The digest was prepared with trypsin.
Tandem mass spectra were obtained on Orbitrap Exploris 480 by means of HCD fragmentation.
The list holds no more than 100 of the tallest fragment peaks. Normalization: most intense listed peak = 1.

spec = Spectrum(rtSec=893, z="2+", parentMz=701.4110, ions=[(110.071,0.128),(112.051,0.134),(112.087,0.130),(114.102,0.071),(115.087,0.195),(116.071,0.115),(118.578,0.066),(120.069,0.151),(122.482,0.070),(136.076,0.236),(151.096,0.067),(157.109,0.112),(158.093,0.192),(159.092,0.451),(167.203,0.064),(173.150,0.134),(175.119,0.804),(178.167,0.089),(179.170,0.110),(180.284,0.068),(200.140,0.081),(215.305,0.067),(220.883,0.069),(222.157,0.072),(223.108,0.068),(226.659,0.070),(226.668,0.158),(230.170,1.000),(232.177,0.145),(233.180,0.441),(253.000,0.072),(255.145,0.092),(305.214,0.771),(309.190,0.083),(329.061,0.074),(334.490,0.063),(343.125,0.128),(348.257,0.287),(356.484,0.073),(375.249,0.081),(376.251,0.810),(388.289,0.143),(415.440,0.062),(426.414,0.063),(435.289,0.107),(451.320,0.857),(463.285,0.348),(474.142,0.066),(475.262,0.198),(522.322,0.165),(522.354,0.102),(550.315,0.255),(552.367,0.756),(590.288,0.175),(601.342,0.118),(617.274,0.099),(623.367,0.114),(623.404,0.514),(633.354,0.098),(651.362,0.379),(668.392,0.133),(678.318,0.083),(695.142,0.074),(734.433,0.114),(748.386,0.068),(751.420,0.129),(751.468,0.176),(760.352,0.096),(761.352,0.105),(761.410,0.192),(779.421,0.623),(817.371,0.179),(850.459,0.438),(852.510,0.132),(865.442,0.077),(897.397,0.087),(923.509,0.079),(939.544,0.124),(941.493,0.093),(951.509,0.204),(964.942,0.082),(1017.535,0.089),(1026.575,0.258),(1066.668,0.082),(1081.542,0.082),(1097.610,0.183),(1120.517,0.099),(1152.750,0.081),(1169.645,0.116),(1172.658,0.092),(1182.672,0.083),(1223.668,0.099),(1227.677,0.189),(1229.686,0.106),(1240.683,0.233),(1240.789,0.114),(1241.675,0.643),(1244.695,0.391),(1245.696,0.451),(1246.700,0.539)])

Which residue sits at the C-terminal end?
The residue is lysine (K).

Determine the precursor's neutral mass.
First m/z − 1.00728, then × 2: 1400.807 Da.

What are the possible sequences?
(tmtpro)-ASSTQATK(tmtpro)
Probability: 0.99

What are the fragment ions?
y1 (451.320) | y2 (552.367) | y3 (623.404) | y4 (751.468) | y5 (852.510) | y6 (939.544) | y7 (1026.575) | b1 (376.251) | b2 (463.285) | b3 (550.315) | b4 (651.362) | b5 (779.421) | b6 (850.459) | b7 (951.509) | y4-NH3 (734.433) | b4-H2O (633.354) | b5-H2O (761.410) | a1 (348.257) | a2 (435.289) | a3 (522.322) | a4 (623.367) | a7 (923.509) | whole tag (305.214)

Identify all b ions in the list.
b1, b2, b3, b4, b5, b6 and b7.

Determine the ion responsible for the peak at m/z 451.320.
Assignment for m/z 451.320: y1, i.e. the last residue (K), charge 1+.

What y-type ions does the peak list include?
y1, y2, y3, y4, y5, y6 and y7.

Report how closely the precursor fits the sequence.
The calculated value is m/z 701.4133, and the resulting error is -3.3 ppm.